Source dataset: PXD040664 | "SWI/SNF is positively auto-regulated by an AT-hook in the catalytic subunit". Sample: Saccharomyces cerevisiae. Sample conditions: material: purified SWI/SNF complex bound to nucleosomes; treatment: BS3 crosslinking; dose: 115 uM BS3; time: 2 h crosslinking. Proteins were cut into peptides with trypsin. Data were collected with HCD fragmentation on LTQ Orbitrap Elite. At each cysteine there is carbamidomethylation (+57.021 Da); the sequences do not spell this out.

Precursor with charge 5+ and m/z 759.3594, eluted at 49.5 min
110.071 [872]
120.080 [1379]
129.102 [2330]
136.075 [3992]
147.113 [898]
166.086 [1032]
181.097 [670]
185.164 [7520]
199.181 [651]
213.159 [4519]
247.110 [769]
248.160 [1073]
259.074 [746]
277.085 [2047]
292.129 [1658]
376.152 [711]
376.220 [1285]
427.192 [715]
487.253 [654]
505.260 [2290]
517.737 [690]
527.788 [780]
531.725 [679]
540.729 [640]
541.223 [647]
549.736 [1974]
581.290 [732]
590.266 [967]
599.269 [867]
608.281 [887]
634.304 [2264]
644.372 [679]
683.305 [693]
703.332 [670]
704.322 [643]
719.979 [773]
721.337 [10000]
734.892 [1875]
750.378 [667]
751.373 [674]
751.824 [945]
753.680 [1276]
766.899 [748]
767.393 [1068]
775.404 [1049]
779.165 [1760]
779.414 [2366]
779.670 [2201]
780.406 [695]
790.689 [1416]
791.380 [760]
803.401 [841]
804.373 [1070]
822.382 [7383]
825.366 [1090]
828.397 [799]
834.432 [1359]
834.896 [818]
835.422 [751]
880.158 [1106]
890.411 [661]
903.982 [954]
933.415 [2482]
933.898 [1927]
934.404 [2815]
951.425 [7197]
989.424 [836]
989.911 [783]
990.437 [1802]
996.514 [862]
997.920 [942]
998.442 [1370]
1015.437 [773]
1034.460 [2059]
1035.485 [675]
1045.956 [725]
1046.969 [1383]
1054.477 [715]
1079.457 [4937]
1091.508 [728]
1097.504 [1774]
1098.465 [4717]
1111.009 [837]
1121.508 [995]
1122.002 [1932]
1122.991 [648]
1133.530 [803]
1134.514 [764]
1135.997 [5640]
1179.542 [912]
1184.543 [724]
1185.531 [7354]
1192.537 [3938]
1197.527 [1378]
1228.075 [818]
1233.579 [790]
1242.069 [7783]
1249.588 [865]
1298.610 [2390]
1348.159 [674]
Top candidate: VLYQSNATHDEDEFIVQHDQILVM(ox)ETSEEQTK
How sure: 99%
Matched intensity: 62%
Cleavages seen: 16 of 31
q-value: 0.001
Fragment matches:
immonium H: 110.071
immonium F: 120.080
y1-H2O: 129.102
immonium Y: 136.075
y1: 147.113
a2: 185.164
b2: 213.159
internal VM(ox): 247.110
y2: 248.160
internal M(ox)E-H2O: 259.074
internal M(ox)E: 277.085
internal YQ: 292.129
internal VM(ox)E: 376.152
b3: 376.220
b4-NH3: 487.253
y4: 505.260
y9-CH4SO^2: 517.737
y9-H2O^2: 540.729
y9-NH3^2: 541.223
y9^2: 549.736
y10-H2O^2: 590.266
y10^2: 599.269
y5: 634.304
y6-H2O: 703.332
y6-NH3: 704.322
y6: 721.337
b13^2: 751.824
b20^3: 790.689
y7-H2O: 804.373
y7: 822.382
b14^2: 825.366
b21^3: 828.397
y8-H2O: 933.415
y8-NH3: 934.404
y8: 951.425
y9-CH4SO: 1034.460
y9: 1098.465
b19^2: 1121.508
b19^2 M+1: 1122.002
y10-CH4SO: 1133.530
b20^2: 1185.531
y10: 1197.527
b21-NH3^2: 1233.579
b21^2: 1242.069
b22^2: 1298.610
b23^2: 1348.159